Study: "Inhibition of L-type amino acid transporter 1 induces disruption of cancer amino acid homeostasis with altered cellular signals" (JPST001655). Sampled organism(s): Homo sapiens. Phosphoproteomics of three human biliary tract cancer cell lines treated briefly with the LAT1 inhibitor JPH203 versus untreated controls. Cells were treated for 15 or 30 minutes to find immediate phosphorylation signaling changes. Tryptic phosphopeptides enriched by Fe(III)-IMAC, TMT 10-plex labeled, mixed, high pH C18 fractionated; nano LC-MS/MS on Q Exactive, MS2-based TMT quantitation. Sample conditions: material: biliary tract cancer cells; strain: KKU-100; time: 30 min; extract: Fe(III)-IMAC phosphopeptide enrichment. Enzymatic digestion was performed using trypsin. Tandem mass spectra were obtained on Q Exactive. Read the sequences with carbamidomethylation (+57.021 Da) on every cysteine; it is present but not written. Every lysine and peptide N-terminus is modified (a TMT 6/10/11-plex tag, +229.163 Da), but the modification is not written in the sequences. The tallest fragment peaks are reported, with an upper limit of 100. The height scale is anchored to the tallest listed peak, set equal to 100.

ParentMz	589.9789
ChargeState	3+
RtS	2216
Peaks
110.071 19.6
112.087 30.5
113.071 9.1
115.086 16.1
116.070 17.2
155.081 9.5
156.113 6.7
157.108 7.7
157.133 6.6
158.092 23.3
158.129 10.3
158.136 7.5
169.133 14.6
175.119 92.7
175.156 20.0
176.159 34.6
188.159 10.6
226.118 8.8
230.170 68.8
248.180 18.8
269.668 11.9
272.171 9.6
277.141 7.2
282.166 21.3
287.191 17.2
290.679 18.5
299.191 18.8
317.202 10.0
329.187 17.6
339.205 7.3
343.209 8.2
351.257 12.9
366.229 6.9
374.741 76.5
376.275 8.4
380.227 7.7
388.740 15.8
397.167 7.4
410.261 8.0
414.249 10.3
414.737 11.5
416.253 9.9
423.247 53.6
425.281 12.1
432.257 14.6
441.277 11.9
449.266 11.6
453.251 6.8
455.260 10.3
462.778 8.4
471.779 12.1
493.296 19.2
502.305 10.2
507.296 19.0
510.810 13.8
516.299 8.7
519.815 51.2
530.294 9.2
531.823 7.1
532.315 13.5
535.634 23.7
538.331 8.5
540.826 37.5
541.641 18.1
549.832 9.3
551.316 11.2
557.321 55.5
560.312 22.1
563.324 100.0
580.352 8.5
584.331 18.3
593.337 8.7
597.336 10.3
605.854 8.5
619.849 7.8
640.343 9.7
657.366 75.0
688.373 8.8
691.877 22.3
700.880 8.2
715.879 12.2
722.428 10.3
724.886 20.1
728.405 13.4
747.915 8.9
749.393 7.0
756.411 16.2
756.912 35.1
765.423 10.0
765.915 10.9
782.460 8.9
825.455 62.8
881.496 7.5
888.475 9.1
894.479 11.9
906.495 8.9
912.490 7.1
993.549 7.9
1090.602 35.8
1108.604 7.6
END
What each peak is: 175.119 = y1 +R | 432.257 = y4 +SGL | 560.312 = y6 +GA | 657.366 = y7 +P | 329.187 = y7(2+) | 728.405 = y8 +A | 825.455 = y9 +P | 287.191 = b1 +G | 580.352 = b3 +HR | 290.679 = b3(2+) | 339.205 = b4(2+) +P | 388.740 = b5(2+) +V | 157.108 = y1-18 | 158.092 = y1-17 | 414.249 = y4-18 | 640.343 = y7-17 | 894.479 = y10-98 | 993.549 = y11-98 | 1090.602 = y12-98 | 563.324 = b3-17 | 282.166 = b3-17(2+) | 380.227 = b5-17(2+) | 423.247 = b6-98(2+) | 471.779 = b7-98(2+) | 507.296 = b8-98(2+) | 584.331 = b10-98(2+) | 619.849 = b11-98(2+) | 691.877 = b13-98(2+) | 557.321 = precursor-98(3+) | 155.081 = PG internal | 226.118 = APG internal | 110.071 = imm(H) | 112.087 = imm(R-17) | 230.170 = cleaved tag
Candidates, best first:
  GHRPVS(+79.97)PAPGASGLR - 0.99
PTMs: phosphorylation on S6 | Monoisotopic mass: 1766.9144 Da | Precursor mass error: +0.3 ppm | Explained intensity: 51% | Bonds covered: 10 of 14 | From protein: Zinc finger protein Rlf (RLF, Q13129) | Species: Homo sapiens